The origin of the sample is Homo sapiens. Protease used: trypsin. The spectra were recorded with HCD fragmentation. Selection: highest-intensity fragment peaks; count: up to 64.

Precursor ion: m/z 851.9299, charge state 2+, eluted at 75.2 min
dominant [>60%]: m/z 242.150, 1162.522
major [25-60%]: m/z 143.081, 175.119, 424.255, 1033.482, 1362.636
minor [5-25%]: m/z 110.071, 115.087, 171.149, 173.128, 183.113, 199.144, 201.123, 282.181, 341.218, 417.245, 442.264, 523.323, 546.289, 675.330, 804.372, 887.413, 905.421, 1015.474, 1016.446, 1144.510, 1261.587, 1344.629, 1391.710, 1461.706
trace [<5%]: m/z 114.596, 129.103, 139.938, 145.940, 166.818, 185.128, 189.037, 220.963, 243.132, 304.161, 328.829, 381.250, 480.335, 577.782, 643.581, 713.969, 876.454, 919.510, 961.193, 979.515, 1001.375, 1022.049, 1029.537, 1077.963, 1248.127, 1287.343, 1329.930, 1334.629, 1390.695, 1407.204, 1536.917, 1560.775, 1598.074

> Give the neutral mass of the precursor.
That works out to 1701.845 Da: (m/z − 1.00728) × 2.

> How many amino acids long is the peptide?
14 residues.

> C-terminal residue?
Arginine, i.e. R.

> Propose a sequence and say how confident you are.
(carb)-VVVTVEQTEEELER (0.99)

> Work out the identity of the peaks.
b2+	242.150
y9+	1162.522
b1+	143.081
y11+	1362.636
b4-H2O+	424.255
y1+	175.119
y8+	1033.482
y10+	1261.587
a1+	115.087
y7+	905.421
b3+	341.218
y5+	675.330
y9-H2O+	1144.510
b5-H2O+	523.323
y4+	546.289
int(VT-CO)	173.128
y3+	417.245
y6+	804.372
y12+	1461.706
b4+	442.264
int(VT)	201.123
y8-H2O+	1015.474
int(VV-CO)	171.149
int(VV)	199.144
y8-NH3+	1016.446
y11-H2O+	1344.629
y7-H2O+	887.413
int(VT-H2O)	183.113
y2+	304.161
y13+	1560.775
int(EL)	243.132

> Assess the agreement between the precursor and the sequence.
The error is +1.8 ppm, given a calculated m/z of 851.9283.

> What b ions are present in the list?
b1, b2, b3 and b4.

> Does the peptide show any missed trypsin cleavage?
Missed sites: 0.

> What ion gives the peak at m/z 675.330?
That peak, m/z 675.330, is y5+: the last 5 residues (EELER), charge 1+.